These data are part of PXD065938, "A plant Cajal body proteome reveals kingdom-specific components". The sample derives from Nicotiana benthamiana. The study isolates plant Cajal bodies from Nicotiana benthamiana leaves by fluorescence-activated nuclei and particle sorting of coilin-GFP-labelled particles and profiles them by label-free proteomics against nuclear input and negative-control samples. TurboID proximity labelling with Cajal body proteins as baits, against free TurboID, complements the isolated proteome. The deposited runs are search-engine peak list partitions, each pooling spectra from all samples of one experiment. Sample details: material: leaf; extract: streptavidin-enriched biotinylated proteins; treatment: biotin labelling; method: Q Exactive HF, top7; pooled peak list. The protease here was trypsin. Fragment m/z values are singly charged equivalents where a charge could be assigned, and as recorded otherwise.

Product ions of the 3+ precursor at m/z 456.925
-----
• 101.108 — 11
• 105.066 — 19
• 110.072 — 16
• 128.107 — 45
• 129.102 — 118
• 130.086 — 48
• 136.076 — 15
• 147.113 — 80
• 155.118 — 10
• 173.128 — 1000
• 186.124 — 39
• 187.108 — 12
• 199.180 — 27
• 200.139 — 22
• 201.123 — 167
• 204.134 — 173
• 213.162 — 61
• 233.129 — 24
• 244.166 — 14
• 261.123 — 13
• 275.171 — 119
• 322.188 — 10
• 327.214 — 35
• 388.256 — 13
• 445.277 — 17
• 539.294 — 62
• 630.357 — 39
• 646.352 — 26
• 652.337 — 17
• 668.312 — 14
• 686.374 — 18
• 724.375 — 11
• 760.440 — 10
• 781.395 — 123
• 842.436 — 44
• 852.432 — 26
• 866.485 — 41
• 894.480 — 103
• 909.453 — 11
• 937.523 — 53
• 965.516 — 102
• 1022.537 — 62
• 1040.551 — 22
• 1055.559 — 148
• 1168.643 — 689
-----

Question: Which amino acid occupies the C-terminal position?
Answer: K = lysine.

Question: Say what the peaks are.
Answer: 101.11 = imm K; 129.10 = y1-H2O; 130.09 = y1-NH3; 147.11 = y1; 173.13 = a2; 186.12 = y2-H2O; 187.11 = y2-NH3; 201.12 = b2; 204.13 = y2; 275.17 = y3; 327.21 = internal LGR; 388.26 = y4; 445.28 = y5; 630.36 = y8; 842.44 = y10; 1055.56 = y12; 1168.64 = y13

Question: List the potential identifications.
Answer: {"SILGRPDGGAGLAGK": 0.99}

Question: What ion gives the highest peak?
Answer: At m/z 173.128 the ion is a2, which denotes the first 2 residues (SI), charge 1+, minus CO.

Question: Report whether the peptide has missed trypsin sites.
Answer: None were missed.

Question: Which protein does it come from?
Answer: asparagine--tRNA ligase (LOC104243459, A0A1U7YDS2, Nicotiana sylvestris), residues 32 to 46; it is shared, with other genes numbering 2.